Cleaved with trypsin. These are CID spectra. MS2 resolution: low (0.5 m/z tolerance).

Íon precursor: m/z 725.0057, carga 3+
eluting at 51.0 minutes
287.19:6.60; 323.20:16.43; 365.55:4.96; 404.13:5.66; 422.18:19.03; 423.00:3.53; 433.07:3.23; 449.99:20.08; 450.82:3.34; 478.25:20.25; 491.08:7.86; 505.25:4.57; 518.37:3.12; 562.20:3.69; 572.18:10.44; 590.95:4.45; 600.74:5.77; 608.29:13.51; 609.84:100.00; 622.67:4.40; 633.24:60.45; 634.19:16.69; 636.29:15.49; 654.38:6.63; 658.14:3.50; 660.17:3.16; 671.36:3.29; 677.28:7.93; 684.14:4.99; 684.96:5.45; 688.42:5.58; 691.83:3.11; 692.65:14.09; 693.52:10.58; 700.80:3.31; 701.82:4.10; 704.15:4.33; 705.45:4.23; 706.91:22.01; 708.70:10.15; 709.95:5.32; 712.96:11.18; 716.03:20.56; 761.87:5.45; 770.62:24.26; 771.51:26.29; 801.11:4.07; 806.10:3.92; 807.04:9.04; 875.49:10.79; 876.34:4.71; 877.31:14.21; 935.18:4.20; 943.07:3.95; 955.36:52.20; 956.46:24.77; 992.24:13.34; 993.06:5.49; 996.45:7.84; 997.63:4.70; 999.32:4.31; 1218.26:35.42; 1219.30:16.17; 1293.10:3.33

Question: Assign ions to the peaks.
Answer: 404.13 y4; 491.08 y5; 562.20 y6; 677.28 y7; 806.10 y8; 935.18 y9; 992.24 y10; 1218.26 y12; 609.84 y12^2; 770.62 y15^2; 505.25 b2; 633.24 b3; 955.36 b6; 478.25 b6^2; 660.17 y7-NH3; 634.19 b3+i; 956.46 b6+i; 993.06 y10+i; 1219.30 y12+i

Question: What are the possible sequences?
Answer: [+229.1629]-FQQPPQPEGEEDASDGGR (99%)